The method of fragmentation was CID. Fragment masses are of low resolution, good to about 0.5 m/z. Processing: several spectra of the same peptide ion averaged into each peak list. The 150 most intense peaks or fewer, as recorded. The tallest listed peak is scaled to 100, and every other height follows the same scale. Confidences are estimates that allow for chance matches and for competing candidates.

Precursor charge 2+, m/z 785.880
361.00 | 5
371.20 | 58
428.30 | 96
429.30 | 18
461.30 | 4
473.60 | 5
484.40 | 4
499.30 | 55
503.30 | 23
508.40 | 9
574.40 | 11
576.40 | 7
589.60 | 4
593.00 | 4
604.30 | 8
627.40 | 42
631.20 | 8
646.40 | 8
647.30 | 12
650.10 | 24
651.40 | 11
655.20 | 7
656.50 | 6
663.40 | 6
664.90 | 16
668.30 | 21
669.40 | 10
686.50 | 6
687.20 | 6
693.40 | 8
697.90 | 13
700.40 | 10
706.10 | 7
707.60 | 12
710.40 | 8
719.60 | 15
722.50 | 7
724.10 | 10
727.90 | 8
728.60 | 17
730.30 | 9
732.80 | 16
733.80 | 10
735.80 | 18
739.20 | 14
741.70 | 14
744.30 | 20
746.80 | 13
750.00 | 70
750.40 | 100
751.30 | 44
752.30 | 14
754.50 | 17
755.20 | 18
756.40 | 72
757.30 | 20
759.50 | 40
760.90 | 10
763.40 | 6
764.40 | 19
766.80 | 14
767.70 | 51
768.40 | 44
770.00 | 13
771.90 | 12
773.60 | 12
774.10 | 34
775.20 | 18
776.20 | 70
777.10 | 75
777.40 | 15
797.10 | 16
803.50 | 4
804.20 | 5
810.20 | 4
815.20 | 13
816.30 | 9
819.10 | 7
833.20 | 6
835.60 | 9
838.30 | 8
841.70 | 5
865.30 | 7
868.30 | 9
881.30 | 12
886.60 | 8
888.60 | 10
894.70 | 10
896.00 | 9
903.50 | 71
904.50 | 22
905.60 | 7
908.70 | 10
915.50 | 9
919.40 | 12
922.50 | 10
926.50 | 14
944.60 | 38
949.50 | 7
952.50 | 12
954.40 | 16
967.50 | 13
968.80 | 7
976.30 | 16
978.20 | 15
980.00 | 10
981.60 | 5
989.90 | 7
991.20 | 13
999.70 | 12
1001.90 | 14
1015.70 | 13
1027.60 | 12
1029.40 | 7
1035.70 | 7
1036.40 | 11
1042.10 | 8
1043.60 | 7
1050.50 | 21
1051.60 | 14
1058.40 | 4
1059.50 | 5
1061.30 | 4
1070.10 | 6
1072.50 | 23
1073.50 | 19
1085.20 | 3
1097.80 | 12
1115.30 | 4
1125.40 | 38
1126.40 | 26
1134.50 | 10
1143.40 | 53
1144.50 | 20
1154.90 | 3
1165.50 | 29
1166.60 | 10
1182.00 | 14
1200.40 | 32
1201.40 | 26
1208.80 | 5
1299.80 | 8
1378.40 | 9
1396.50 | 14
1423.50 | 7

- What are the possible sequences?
  1. ELYDFFEQAGPVR: 0.99

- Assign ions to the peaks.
  m/z 371.20: y3+
m/z 428.30: y4+
m/z 499.30: y5+
m/z 627.40: y6+
m/z 756.40: y7+
m/z 903.50: y8+
m/z 1050.50: y9+
m/z 1165.50: y10+
m/z 664.90: y11++
m/z 668.30: b5+
m/z 1072.50: b8+
m/z 1143.40: b9+
m/z 1200.40: b10+
m/z 503.30: b4-H2O+
m/z 777.10: precursor-H2O++
m/z 429.30: y4+ iso1
m/z 669.40: b5+ iso1
m/z 757.30: y7+ iso1
m/z 904.50: y8+ iso1
m/z 1051.60: y9+ iso1
m/z 1073.50: b8+ iso1
m/z 1144.50: b9+ iso1
m/z 1166.60: y10+ iso1
m/z 1201.40: b10+ iso1